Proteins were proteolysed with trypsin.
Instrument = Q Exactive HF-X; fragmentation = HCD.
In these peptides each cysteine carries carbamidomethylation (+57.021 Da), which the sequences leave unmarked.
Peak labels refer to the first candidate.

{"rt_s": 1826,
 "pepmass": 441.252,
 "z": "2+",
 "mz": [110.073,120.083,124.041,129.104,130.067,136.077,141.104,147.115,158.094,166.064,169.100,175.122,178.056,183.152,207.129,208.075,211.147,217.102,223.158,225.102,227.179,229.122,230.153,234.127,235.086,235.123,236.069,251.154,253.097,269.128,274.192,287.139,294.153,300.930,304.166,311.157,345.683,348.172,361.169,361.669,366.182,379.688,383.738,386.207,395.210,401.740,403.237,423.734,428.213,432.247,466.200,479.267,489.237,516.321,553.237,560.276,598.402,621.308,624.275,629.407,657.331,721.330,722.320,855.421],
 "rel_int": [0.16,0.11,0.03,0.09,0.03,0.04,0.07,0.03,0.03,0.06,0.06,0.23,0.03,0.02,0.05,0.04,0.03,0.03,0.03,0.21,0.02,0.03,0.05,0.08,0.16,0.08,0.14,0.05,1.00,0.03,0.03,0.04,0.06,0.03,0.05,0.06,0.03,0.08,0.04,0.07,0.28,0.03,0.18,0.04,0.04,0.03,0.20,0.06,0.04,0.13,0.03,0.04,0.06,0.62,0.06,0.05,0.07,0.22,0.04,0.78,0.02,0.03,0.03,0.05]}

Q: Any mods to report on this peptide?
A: No modifications to list.

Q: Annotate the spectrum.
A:
- 110.07: immonium H
- 158.09: y1-NH3
- 175.12: y1
- 223.16: int HL-CO
- 225.10: a2
- 227.18: int LI
- 229.12: int VE
- 235.09: b2-H2O
- 251.15: int HL
- 253.10: b2
- 287.14: y2-NH3
- 304.17: y2
- 348.17: b3-H2O
- 366.18: b3
- 383.74: y6^2+
- 386.21: y3-NH3
- 403.24: y3
- 432.25: parent-H2O^2+
- 479.27: b4
- 516.32: y4
- 629.41: y5

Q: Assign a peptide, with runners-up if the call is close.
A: DHLIVER, 0.99
Likely interfering peptide: KVVISAPASGDM[Oxidation]K, charge 3, m/z 440.24; its peaks: y1 147.12, y2 294.15, y4 466.20, y5 553.24, b6 598.40, y6 624.28, y7 721.33